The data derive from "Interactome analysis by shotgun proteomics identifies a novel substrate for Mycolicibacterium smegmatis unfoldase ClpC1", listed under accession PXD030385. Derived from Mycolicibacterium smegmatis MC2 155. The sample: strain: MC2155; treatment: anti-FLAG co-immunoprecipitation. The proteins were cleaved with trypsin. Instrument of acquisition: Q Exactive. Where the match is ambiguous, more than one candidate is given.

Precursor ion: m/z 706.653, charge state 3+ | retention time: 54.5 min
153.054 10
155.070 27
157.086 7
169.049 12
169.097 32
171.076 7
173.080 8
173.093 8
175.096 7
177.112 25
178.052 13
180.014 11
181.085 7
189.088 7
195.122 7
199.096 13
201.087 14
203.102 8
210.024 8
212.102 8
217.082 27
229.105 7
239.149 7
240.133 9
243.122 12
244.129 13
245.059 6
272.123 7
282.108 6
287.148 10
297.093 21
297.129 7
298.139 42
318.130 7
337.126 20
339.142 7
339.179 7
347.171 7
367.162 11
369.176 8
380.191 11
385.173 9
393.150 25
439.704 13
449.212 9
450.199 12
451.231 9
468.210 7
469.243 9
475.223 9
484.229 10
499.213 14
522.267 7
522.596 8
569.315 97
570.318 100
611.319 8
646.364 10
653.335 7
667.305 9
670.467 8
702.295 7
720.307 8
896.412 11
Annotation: y2-H2O at 217.08, b3 at 244.13, y3-H2O at 318.13, b6-H2O at 499.21, b8-H2O at 667.31, y7-H2O at 702.30, y7 at 720.31, b11-H2O at 896.41
Match: AATSDAPAAGTAAAAEAPAESTES (confidence 60%)
Neutral mass: 2116.937 Da